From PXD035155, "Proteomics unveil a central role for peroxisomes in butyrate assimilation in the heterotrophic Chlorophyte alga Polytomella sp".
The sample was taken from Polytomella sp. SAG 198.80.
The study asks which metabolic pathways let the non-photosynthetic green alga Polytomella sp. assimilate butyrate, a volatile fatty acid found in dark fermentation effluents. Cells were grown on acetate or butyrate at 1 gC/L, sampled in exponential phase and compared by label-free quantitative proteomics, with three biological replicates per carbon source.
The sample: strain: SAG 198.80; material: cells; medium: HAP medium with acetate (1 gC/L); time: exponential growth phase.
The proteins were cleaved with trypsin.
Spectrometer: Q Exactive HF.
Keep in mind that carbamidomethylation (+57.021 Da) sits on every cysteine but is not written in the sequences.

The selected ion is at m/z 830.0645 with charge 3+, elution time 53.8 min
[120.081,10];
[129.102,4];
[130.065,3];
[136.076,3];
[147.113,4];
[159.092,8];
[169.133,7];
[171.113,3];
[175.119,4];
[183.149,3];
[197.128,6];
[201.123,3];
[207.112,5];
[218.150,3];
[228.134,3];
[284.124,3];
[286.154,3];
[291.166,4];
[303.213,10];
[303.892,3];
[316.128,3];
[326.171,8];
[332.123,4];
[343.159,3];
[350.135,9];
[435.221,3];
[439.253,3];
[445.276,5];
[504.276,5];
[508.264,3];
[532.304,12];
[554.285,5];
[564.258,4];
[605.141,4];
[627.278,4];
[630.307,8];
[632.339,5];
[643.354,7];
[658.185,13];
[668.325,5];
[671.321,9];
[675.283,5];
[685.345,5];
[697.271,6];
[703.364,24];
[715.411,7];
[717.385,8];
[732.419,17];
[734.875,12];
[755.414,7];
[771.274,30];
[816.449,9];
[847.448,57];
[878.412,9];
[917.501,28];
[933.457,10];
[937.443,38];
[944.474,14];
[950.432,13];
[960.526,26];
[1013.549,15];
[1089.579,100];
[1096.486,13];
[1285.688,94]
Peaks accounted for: 147.11 -> y1 +K, 218.15 -> y2 +A, 445.28 -> y4 +NI, 532.30 -> y5 +S, 732.42 -> y7 +SL, 847.45 -> y8 +D, 960.53 -> y9 +I, 1089.58 -> y10 +E, 1285.69 -> y12 +PV, 643.35 -> y12^2+, 129.10 -> y1-H2O, 201.12 -> y2-NH3, 715.41 -> y7-NH3, 658.19 -> b6-H2O, 771.27 -> b7-H2O, 169.13 -> PV-CO internal, 197.13 -> PV internal, 228.13 -> NI internal, 286.15 -> VW internal, 316.13 -> WE internal, 326.17 -> EPV internal, 343.16 -> DNI internal, 439.25 -> PVEI internal, 159.09 -> imm(W)
Sequence: ESDDDNIVWEPVEIDSLSNIAK
ID confidence: probable
Modifications: none; Monoisotopic mass: 2487.1653 Da; Backbone bonds with an ion: 9 of 21; Precursor neutral mass: 2487.172 Da; Order not fixed by the main ion series: E1-E10, P11-V12, S16-L17, N19-I20